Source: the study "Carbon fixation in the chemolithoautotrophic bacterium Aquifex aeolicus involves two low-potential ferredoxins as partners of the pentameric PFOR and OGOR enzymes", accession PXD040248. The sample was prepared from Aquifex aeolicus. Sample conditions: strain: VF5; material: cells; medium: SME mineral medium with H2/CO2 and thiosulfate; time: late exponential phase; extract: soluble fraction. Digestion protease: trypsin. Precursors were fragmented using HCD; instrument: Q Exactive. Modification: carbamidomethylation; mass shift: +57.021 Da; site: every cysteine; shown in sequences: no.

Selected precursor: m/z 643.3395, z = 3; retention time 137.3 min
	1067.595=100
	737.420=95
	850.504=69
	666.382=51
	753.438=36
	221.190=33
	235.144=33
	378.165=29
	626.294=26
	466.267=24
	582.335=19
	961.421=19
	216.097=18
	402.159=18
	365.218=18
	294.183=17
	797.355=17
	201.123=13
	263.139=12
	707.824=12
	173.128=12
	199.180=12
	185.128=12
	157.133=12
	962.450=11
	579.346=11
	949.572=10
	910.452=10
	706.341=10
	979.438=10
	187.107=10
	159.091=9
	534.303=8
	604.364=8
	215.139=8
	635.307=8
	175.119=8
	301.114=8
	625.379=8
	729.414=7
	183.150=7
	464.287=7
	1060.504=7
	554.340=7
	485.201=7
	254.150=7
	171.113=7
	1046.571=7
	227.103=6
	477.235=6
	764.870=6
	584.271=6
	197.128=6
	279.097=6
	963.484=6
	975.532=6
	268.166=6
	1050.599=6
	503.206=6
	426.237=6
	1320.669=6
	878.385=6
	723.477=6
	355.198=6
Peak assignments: internal-IA-CO = 157.133, internal-VT-CO = 173.128, internal-IA = 185.128, internal-IT-H2O = 197.128, internal-VT = 201.123, internal-IT = 215.139, a2+ = 235.144, b2+ = 263.139, internal-YD = 279.097, y2+ = 294.183, internal-GAGD = 301.114, y3+ = 365.218, b3+ = 378.165, y4+ = 466.267, b4+ = 477.235, y5+ = 579.346, b6+ = 635.307, y6+ = 666.382, b7+ = 706.341, y7+ = 737.420, y8+ = 850.504, b9+ = 878.385, y9+ = 949.572, b10-H2O+ = 961.421, b10+ = 979.438, b11-H2O+ = 1060.504
Hits:
1. VYDVTGAGDTVIASITAFK - 99%
Formula: C87H138N20O29
Mass error: +1.5 ppm
Bond coverage: 14 of 18
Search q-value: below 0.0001
Source protein: ADP-heptose synthase (rfaE, O66836)
Location: 255-273
Precursor neutral mass: 1926.997 Da
Order not shown by the fragments: V1-Y2, T5-G6, G8-D9, F18-K19